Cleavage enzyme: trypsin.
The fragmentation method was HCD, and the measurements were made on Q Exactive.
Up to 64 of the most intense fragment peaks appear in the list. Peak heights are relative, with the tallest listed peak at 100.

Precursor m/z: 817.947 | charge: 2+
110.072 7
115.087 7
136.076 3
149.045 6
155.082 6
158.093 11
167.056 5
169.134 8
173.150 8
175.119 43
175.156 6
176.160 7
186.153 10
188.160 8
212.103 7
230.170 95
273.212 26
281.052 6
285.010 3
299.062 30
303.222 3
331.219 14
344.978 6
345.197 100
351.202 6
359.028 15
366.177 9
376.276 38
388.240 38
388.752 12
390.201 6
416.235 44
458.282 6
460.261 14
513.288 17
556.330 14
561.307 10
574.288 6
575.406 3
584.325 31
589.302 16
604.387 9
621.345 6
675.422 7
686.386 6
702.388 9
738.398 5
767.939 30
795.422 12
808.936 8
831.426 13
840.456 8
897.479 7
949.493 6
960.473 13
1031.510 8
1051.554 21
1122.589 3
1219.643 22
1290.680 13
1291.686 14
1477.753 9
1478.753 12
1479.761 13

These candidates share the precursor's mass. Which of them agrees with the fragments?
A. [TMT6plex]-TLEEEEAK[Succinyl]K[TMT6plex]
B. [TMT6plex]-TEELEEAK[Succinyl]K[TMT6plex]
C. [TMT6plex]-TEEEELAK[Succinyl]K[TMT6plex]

Best fit: B
For the b and y ions, the match counts are 8 for A, 10 for B and 8 for C.

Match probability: 0.90
Other possibilities: [TMT6plex]-DAPAPGGPGPVLSDR 0.05
Peak annotations (first sequence):
* 376.276 = y1
* 604.387 = y2
* 675.422 = y3
* 331.219 = b1
* 460.261 = b2
* 589.302 = b3
* 702.388 = b4
* 831.426 = b5
* 960.473 = b6
* 1031.510 = b7
* 303.222 = a1
* 561.307 = a3
* 808.936 = p-H2O++
* 230.170 = whole tag